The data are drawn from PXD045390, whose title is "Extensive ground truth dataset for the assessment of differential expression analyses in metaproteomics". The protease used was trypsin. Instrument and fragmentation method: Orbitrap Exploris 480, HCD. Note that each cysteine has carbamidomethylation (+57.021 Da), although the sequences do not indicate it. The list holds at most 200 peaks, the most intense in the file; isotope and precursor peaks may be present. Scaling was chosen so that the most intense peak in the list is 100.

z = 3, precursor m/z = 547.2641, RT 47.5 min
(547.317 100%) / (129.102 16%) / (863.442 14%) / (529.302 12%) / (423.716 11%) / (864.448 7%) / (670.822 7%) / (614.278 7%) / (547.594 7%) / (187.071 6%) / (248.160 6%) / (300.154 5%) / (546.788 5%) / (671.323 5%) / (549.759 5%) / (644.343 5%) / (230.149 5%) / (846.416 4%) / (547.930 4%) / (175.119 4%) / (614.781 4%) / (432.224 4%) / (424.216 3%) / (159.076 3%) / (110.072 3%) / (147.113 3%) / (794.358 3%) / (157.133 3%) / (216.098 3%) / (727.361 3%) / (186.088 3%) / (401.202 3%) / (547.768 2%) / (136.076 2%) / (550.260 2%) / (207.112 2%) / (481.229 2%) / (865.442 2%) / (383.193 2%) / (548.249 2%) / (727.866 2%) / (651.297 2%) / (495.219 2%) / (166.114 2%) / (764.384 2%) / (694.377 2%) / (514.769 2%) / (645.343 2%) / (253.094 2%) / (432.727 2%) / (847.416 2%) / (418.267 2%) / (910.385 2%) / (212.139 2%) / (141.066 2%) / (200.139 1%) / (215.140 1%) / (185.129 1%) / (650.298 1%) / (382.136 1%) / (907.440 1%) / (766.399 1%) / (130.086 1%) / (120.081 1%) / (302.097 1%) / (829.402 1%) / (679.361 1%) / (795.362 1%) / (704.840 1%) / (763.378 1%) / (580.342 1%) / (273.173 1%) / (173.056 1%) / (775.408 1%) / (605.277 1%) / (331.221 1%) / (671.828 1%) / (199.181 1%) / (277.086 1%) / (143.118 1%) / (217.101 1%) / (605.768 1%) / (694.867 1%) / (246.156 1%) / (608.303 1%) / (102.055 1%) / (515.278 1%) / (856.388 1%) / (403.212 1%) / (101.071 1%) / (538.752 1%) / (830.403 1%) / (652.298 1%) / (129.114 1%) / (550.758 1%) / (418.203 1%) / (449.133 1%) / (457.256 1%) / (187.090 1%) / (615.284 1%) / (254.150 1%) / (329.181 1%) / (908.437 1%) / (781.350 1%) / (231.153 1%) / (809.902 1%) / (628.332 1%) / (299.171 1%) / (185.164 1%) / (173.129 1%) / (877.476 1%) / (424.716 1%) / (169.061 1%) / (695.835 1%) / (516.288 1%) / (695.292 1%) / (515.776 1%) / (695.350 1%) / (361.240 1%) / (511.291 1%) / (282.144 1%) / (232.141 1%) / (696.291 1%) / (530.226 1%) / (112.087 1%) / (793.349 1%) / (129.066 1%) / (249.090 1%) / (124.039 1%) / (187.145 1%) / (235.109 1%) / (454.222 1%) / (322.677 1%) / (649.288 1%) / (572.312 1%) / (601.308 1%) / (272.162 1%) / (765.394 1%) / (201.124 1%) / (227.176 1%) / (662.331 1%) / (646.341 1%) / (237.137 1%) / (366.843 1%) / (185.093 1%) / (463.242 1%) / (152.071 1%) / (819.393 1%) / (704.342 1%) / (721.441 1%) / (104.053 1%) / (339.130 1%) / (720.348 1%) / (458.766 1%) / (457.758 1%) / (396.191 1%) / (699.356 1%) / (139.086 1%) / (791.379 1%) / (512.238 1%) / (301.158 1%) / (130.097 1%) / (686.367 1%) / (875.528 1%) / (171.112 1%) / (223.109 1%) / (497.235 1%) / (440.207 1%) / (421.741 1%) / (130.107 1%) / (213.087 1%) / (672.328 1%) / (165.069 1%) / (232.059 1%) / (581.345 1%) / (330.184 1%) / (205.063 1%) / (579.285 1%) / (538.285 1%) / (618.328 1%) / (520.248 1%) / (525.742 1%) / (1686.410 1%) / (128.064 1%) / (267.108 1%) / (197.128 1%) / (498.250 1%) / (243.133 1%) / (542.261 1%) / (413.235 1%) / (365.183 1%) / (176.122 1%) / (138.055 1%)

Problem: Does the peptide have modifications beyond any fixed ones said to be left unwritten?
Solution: No, there is none to report.

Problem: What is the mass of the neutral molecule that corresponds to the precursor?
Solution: Multiplying (m/z − 1.00728) by 3 gives a neutral mass of 1638.770 Da.

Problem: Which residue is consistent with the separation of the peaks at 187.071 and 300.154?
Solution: Gap 113.083: leucine or isoleucine (L/I), residue mass 113.084.

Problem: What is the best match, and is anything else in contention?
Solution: GEILEHDPMASERR
Confidence: near certain, 99%

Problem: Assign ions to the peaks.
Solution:
175.119 → y1
331.221 → y2
166.114 → y2^2
618.328 → y5
846.416 → y7
423.716 → y7^2
481.229 → y8^2
549.759 → y9^2
614.278 → y10^2
670.822 → y11^2
727.361 → y12^2
187.071 → b2
300.154 → b3
413.235 → b4
794.358 → b7
601.308 → y5-NH3
829.402 → y7-NH3
605.277 → y10-H2O^2
605.768 → y10-NH3^2
169.061 → b2-H2O
282.144 → b3-H2O
159.076 → a2
272.162 → a3
382.136 → internal-EHD
495.219 → internal-LEHD
102.055 → immonium E
104.053 → immonium M
110.072 → immonium H
112.087 → immonium R-NH3
129.114 → immonium R
176.122 → y1 13C
301.158 → b3 13C
424.216 → y7^2 13C
424.716 → y7^2 13C2
550.260 → y9^2 13C
550.758 → y9^2 13C2
614.781 → y10^2 13C
615.284 → y10^2 13C2
671.323 → y11^2 13C
671.828 → y11^2 13C2
672.328 → y11^2 13C3
727.866 → y12^2 13C
795.362 → b7 13C
830.403 → y7-NH3 13C
847.416 → y7 13C

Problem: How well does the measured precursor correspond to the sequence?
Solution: Theory gives m/z 547.2667; the error is then -4.8 ppm.